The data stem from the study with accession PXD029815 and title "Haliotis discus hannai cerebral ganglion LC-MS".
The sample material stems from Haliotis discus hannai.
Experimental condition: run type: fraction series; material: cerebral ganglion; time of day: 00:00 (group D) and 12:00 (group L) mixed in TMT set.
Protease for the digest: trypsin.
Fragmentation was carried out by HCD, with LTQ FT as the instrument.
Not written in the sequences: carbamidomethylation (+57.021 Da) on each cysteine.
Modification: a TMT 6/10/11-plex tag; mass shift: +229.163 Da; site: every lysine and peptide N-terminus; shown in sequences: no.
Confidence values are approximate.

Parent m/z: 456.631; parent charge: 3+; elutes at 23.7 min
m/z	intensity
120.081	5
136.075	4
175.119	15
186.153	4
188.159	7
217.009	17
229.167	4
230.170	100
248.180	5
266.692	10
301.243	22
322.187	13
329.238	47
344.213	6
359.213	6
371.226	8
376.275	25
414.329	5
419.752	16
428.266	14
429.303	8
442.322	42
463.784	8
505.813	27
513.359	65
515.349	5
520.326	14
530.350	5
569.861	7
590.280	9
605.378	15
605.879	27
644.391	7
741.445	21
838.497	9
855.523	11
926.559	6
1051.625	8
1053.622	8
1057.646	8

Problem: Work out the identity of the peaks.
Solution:
* 376.275 = y1+ +K
* 266.692 = y2++ +R
* 855.523 = y5+ +PPE
* 428.266 = y5++
* 926.559 = y6+ +A
* 463.784 = y6++
* 520.326 = y7++ +I
* 329.238 = b1+ +V
* 442.322 = b2+ +I
* 513.359 = b3+ +A
* 515.349 = y2-NH3+
* 644.391 = y3-NH3+
* 741.445 = y4-NH3+
* 371.226 = y4-NH3++
* 838.497 = y5-NH3+
* 419.752 = y5-NH3++
* 301.243 = a1+
* 414.329 = a2+
* 230.170 = intact tag

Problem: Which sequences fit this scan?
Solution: VIAPPERK, probability 0.98

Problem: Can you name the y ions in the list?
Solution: y1, y2, y5, y6 and y7.

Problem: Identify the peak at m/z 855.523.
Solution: The peak at m/z 855.523 is assigned to y5+, which represents the last 5 residues (PPERK), charge 1+.